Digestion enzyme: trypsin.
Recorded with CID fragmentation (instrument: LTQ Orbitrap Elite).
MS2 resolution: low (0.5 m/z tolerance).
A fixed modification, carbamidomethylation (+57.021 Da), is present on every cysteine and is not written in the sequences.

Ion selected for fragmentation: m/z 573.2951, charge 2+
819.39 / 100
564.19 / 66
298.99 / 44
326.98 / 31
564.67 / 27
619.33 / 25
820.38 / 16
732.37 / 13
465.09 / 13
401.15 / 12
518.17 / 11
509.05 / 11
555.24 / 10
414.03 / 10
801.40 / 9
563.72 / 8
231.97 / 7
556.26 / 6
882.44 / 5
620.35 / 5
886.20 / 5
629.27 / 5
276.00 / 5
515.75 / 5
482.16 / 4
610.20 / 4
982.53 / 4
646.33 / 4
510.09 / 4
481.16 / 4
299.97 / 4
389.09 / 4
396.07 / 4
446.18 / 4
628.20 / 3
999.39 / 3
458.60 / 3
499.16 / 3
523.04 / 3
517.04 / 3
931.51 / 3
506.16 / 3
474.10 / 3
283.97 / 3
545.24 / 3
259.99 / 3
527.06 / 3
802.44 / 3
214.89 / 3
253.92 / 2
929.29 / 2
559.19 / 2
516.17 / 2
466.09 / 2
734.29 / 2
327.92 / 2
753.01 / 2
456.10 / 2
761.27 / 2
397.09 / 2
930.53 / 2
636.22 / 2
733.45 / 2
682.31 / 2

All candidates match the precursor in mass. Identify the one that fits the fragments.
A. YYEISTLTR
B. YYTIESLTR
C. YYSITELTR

C, that is, YYSITELTR. The number of matched b and y ions is 6 for A, 5 for B and 12 for C.

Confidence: 99%
Identified fragments:
y2: 276.00
a2: 298.99
b2: 326.98
y3: 389.09
b3-H2O: 396.07
y7-H2O++: 401.15
b3: 414.03
a4: 499.16
b4-H2O: 509.05
b4-H2O 13C: 510.09
y4: 518.17
b4: 527.06
precursor-H2O++: 564.19
b5-H2O: 610.20
y5: 619.33
y5 13C: 620.35
b5: 628.20
y6: 732.37
y6 13C: 733.45
y7-H2O: 801.40
y7-H2O 13C: 802.44
y7: 819.39
y7 13C: 820.38